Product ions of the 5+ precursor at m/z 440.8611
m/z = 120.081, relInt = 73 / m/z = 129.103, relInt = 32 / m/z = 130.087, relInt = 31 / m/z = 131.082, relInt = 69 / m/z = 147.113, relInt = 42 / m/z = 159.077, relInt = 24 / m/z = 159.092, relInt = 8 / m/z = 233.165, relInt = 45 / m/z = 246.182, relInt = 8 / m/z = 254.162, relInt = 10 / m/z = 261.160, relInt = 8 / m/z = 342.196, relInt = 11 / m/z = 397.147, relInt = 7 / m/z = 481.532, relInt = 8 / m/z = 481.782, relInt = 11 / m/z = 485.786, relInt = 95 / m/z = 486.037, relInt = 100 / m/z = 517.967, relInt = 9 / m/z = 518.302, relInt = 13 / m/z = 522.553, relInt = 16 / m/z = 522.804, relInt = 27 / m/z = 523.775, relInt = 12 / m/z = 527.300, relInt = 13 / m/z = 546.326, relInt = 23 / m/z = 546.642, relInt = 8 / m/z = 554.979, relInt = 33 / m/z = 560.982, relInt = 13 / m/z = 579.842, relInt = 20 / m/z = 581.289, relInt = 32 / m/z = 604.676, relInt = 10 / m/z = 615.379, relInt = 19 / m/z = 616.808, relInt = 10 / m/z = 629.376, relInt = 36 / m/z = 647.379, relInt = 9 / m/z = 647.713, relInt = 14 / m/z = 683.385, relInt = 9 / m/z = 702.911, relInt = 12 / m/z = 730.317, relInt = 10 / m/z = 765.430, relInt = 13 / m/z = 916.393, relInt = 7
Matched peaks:
| m/z | ion |
|---|---|
| 147.11 | y1 |
| 546.33 | y5 |
| 683.39 | y6 |
| 342.20 | y6^2 |
| 647.38 | y18^3 |
| 261.16 | b2 |
| 129.10 | y1-H2O |
| 130.09 | y1-NH3 |
| 765.43 | y7-NH3 |
| 615.38 | y11-H2O^2 |
| 233.17 | a2 |
| 120.08 | imm F |
| 647.71 | y18^3 13C |
Proposed peptide: IFPRPTSGPLRPVVHGQTLK
Estimated probability: 60%

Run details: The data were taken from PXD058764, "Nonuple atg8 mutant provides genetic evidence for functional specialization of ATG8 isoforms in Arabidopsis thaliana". This one is from Arabidopsis thaliana. Experimental condition: strain: Col-0; material: seedlings, 7-day-old; extract: streptavidin pull-down of biotinylated proteins, on-bead trypsin digest. The digest was prepared with trypsin. Fragmentation: HCD; instrument: Orbitrap Exploris 480.